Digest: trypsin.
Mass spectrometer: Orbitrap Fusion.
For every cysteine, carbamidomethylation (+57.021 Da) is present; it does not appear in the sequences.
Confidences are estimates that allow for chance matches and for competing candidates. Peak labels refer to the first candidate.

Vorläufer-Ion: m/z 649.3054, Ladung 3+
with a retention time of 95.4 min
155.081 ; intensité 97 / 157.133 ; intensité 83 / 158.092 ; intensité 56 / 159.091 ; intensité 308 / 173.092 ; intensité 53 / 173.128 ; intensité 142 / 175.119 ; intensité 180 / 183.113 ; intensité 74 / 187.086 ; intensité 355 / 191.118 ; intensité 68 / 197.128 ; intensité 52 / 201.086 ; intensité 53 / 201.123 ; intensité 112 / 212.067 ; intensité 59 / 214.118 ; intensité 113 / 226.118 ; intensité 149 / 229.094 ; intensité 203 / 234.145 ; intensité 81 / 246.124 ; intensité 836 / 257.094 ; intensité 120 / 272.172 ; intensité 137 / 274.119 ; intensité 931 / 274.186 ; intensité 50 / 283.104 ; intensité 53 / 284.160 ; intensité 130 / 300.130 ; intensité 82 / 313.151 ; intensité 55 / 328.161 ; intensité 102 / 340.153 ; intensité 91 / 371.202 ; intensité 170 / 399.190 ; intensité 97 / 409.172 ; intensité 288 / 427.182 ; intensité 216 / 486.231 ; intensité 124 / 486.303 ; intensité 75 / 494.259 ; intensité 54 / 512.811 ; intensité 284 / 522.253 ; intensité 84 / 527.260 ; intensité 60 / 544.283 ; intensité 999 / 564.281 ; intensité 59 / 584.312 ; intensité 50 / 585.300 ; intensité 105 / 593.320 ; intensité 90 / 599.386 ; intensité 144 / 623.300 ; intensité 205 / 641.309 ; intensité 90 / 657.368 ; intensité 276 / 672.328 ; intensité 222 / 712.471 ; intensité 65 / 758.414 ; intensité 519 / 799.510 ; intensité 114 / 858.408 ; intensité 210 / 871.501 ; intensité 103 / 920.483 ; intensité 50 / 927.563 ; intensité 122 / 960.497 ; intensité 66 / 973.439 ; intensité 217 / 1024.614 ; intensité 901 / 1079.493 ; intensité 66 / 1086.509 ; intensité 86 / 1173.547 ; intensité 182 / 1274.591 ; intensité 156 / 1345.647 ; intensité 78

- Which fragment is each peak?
  - 159.091: imm(W)
- 234.145: y2
- 246.124: a2
- 274.119: b2
- 300.130: int NNA
- 328.161: y6-NH3²⁺
- 371.202: y3
- 486.231: y4
- 585.300: y5
- 672.328: y6
- 858.408: y7
- 973.439: y8
- 1086.509: y9
- 1173.547: y10
- 1274.591: b11
- 1345.647: y12

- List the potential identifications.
    SWVNNATSLDWSVDHSK (0.99)